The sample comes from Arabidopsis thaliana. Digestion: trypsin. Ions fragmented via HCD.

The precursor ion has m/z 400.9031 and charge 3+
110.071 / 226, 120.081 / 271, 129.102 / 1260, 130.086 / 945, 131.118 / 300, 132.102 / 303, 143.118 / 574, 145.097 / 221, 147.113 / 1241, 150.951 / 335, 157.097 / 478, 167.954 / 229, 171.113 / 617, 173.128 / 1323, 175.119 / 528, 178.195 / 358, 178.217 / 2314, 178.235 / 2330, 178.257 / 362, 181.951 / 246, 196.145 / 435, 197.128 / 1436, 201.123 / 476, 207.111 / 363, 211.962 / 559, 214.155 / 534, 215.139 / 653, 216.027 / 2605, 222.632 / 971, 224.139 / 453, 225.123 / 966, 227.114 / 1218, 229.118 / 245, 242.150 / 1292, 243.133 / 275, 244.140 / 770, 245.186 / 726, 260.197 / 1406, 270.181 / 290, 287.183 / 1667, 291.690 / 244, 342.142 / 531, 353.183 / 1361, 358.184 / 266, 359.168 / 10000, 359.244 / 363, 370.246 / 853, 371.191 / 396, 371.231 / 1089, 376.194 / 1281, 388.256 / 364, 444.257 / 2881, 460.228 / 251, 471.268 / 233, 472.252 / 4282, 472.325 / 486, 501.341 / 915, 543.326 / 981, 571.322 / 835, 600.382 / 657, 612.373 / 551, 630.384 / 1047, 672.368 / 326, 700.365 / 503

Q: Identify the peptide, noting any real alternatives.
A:
1) SRDIVELQLK (secure)

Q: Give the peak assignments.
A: 147.113: y1; 260.197: y2; 388.256: y3; 501.341: y4; 630.384: y5; 244.140: b2; 359.168: b3; 472.252: b4; 571.322: b5; 700.365: b6; 129.102: y1-H2O; 130.086: y1-NH3; 370.246: y3-H2O; 371.231: y3-NH3; 612.373: y5-H2O; 227.114: b2-NH3; 342.142: b3-NH3; 444.257: a4; 543.326: a5; 672.368: a6; 201.123: internal DI-CO; 214.155: internal LQ-CO; 215.139: internal EL-CO; 225.123: internal EL-H2O; 229.118: internal DI; 242.150: internal LQ; 243.133: internal EL; 353.183: internal ELQ-H2O; 371.191: internal ELQ

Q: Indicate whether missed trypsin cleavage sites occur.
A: It contains 1, located after R2.

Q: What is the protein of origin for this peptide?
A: Biotin carboxyl carrier protein of acetyl-CoA carboxylase 1, chloroplastic (BCCP1, Q42533), residues 124 to 133; it is shared, with other genes numbering 2.